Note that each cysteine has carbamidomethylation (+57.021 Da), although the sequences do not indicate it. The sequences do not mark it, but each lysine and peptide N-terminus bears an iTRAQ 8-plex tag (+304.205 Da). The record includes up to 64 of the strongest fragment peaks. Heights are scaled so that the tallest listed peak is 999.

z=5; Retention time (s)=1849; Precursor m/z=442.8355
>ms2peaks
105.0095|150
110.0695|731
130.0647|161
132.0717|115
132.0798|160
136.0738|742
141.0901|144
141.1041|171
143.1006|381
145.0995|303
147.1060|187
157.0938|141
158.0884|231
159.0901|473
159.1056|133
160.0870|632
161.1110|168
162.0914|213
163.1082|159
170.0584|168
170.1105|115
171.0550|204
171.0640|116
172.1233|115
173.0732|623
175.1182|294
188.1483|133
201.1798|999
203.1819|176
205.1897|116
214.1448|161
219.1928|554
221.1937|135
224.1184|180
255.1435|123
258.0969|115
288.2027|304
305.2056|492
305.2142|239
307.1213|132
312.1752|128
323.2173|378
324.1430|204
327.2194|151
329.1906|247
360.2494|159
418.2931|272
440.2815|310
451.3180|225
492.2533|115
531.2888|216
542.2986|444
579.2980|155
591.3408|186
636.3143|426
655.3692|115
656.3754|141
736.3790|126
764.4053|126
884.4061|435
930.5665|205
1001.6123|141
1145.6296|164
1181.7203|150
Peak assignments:
imm. Y	136.07
y1	175.12
y2-NH3	255.14
y3	329.19
b1	418.29
y4	492.25
y5	579.30
y6	636.31
b5	1181.72
Possible identities:
- IDKTDYMVGSYGPR (confidence 0.90)
Calculated monoisotopic mass: 2209.1663 Da
Matched intensity: 16%
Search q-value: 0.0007
Organism: Mus musculus
Precursor neutral mass: 2209.141 Da
Residues whose order the peaks leave open: D2-D5, Y6-V8, G12-P13

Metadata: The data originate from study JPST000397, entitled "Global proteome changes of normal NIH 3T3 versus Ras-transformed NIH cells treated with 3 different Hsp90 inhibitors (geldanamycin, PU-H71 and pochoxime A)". The origin of the sample is Mus musculus. Sample conditions: material: cultured fibroblast cells; time: 24 h treatment; medium: DMEM with 10% fetal bovine serum; mixed in run: normal NIH-3T3 and Ras-transformed NIH-3T3 cells treated with vehicle (DMSO), geldanamycin, PU-H71 or pochoxime A. Digest: trypsin. Data were collected on TripleTOF 5600.